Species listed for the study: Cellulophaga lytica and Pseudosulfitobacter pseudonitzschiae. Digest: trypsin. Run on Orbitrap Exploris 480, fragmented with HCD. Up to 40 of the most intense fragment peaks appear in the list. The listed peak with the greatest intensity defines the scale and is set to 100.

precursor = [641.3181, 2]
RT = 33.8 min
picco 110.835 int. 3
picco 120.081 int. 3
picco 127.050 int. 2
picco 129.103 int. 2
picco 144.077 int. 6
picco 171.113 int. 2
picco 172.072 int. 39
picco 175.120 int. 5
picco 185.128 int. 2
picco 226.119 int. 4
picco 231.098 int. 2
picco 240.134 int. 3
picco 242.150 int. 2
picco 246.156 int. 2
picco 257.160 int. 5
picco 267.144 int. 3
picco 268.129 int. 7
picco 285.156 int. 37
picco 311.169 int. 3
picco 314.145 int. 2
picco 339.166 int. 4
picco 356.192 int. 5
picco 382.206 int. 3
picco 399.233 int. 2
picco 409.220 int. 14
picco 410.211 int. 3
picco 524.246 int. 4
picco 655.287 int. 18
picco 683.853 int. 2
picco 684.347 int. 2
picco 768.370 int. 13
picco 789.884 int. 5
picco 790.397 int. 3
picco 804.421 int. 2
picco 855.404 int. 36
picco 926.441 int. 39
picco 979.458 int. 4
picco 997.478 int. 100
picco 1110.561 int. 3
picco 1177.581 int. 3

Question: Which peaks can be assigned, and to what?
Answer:
m/z 175.120: y1
m/z 246.156: y2
m/z 409.220: y3
m/z 524.246: y4
m/z 655.287: y5
m/z 768.370: y6
m/z 855.404: y7
m/z 926.441: y8
m/z 997.478: y9
m/z 1110.561: y10
m/z 172.072: b2
m/z 285.156: b3
m/z 356.192: b4
m/z 979.458: y9-H2O
m/z 267.144: b3-H2O
m/z 268.129: b3-NH3
m/z 339.166: b4-NH3
m/z 144.077: a2
m/z 257.160: a3
m/z 171.113: internal GI
m/z 185.128: internal IA
m/z 242.150: internal GIA

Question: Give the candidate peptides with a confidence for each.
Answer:
1. NGIAASIMDYAR (0.99)

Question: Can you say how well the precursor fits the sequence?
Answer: Referenced to the computed m/z of 641.3164, the error is +2.6 ppm.

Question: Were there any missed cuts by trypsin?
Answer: Missed sites: 0.

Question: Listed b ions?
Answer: b2, b3 and b4.